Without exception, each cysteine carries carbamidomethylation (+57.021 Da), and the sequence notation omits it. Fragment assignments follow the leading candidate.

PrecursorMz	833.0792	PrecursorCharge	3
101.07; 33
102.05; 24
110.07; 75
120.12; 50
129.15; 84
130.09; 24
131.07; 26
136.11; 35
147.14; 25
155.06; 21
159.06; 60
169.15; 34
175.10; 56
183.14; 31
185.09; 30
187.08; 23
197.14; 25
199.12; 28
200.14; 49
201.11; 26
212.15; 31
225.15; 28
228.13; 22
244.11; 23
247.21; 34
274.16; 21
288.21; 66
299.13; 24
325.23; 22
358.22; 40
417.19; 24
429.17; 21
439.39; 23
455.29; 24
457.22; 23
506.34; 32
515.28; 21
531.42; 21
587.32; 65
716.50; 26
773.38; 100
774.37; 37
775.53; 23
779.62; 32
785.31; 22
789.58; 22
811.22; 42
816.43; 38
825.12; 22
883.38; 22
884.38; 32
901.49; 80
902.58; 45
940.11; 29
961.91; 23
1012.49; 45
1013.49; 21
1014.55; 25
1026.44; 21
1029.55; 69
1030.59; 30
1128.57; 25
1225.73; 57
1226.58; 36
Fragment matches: 175.10 [y_1 +R] | 288.21 [y_2 +L] | 417.19 [y_3 +E] | 587.32 [y_5 +GL] | 716.50 [y_6 +E] | 773.38 [y_7 +G] | 901.49 [y_8 +Q] | 1029.55 [y_9 +Q] | 515.28 [y_9++] | 1225.73 [y_11 +PV] | 811.22 [y_15++] | 358.22 [b_4] | 457.22 [b_5 +V] | 1014.55 [b_9] | 212.15 [b_3-H2O] | 131.07 [a_2] | 883.38 [y_8-H2O or b_17-NH3++] | 1128.57 [y_10 or b_10] | 110.07 [imm. H] | 120.12 [imm. F] | 774.37 [y_7 M+1] | 902.58 [y_8 M+1] | 1030.59 [y_9 M+1] | 1226.58 [y_11 M+1]
Match: ASAQVFWSHNGSPVQQGEGLELR
Reliability: 0.99
PTMs: none; Calculated monoisotopic mass: 2496.2146 Da; Error: +0.5 ppm; Explained intensity: 48%; Cleavages seen: 13 of 22; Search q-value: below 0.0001; Observed mass: 2496.216 Da; Order taken from the database: A1-Q4, F6-S8, N10-S12, P13-V14, G19-L20

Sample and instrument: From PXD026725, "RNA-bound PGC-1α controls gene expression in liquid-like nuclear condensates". Material from Mus musculus was analysed. Proteins were digested with trypsin. The fragment scans are low resolution (about ±0.5 m/z).